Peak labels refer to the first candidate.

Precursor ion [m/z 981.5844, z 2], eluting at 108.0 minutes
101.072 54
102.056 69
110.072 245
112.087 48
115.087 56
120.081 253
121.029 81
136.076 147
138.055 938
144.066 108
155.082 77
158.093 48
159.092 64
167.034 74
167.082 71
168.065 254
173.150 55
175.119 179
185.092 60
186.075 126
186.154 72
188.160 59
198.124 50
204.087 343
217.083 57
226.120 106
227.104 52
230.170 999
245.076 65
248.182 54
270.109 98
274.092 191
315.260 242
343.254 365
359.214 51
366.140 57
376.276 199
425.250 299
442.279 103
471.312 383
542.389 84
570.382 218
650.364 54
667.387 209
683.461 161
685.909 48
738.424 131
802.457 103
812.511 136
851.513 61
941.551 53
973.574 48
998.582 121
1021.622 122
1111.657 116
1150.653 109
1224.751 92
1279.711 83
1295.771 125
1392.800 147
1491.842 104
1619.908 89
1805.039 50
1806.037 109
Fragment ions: 175.119 y1, 442.279 y4, 667.387 y6, 738.424 y7, 851.513 y8, 1021.622 y10, 1150.653 y11, 1279.711 y12, 1392.800 y13, 1491.842 y14, 1619.908 y15, 343.254 b1, 471.312 b2, 570.382 b3, 683.461 b4, 812.511 b5, 941.551 b6, 998.582 b7, 1111.657 b8, 1224.751 b9, 1295.771 b10, 158.093 y1-17, 425.250 y4-17, 650.364 y6-17, 315.260 a1, 542.389 a3, 155.082 int(PG), 198.124 int(PQ-28), 226.120 int(PQ), 101.072 Imm-Q, 102.056 Imm-E, 112.087 Imm-R-17, 230.170 tag ion
Matches:
* (+229.16)-LQVLEEGLLAPQPGLR (99%)
PTMs: a TMT 6/10/11-plex tag on the N-terminus
Error: +1.5 ppm
Explained intensity: 56%
Backbone bonds with an ion: 12 of 15
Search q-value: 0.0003
Residues the ladder does not order: P11-Q12, P13-L15

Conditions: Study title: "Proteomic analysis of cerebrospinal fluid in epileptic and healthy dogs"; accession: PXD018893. The sample was sourced from Canis lupus familiaris. Cleaved with trypsin. Spectrometer: Q Exactive Plus.